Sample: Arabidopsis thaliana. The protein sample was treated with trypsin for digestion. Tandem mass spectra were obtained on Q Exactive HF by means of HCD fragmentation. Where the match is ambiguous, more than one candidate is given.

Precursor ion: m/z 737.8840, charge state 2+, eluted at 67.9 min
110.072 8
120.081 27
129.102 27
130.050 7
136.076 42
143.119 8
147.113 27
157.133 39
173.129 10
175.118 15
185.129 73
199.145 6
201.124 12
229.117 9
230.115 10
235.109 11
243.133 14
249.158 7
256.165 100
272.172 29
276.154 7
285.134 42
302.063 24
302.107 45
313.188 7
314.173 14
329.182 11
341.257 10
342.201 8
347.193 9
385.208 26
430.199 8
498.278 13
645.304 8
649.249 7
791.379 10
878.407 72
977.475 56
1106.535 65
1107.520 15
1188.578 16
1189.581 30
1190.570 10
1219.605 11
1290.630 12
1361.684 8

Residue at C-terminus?
K (lysine).

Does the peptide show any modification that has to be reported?
No modification to report.

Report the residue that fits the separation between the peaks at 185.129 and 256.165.
Observed 71.036, residue mass 71.037, matched to alanine (A).

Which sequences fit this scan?
IAALEVSDESLAEK
Confidence in the match: secure
Other candidates: none

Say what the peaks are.
y1-H2O (129.102), y1 (147.113), a2 (157.133), int. SL-CO (173.129), b2 (185.129), int. SL (201.124), int. EV (229.117), int. LE (243.133), b3 (256.165), y2 (276.154), int. ALE (314.173), y3-H2O (329.182), int. LEV (342.201), y3 (347.193), int. AALE (385.208), y7 (791.379), y8 (878.407), y9 (977.475), y10 (1106.535), y11 (1219.605), y12 (1290.630), y13 (1361.684)